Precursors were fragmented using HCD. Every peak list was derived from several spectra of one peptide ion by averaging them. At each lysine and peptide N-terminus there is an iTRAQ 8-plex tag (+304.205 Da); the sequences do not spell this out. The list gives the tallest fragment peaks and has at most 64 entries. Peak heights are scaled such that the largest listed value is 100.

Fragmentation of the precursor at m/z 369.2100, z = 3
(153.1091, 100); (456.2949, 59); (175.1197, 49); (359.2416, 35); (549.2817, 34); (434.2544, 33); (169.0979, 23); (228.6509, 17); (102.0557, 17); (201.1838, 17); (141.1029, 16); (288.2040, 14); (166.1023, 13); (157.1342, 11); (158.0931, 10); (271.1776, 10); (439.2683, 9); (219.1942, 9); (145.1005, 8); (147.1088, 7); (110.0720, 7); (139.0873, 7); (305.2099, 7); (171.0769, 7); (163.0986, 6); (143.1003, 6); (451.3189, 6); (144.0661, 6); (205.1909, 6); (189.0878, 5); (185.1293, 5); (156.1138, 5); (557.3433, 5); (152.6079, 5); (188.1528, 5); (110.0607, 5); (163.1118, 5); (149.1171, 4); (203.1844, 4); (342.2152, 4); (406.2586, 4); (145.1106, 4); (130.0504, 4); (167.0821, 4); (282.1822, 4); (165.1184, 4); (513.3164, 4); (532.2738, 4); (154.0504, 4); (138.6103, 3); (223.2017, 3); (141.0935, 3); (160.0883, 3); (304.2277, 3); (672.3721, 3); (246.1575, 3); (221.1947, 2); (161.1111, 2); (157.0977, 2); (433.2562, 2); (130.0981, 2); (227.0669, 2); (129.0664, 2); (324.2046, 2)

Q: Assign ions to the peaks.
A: imm E at 102.0557, internal PA-CO at 141.1029, internal AI-CO at 157.1342, y(1)-NH3 at 158.0931, internal PA at 169.0979, y(1) at 175.1197, internal AI at 185.1293, y(4)^2 at 228.6509, y(2)-NH3 at 271.1776, internal PAI at 282.1822, y(2) at 288.2040, cleaved tag at 305.2099, y(3)-NH3 at 342.2152, y(3) at 359.2416, a(1) at 406.2586, b(1) at 434.2544, y(4)-NH3 at 439.2683, y(4) at 456.2949, b(2) at 549.2817, y(5) at 557.3433, y(6) at 672.3721

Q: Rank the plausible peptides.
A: EDTPAIR
Probability: 99%
Could also be: none found

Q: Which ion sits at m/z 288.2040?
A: m/z: 288.2040 | Ion: y(2) | Description: the last 2 residues (IR), charge 1+

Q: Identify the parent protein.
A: Large ribosomal subunit protein uL30 (rpmD, P0AG51), residues 39 to 45.

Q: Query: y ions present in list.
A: y1, y2, y3, y4, y5 and y6.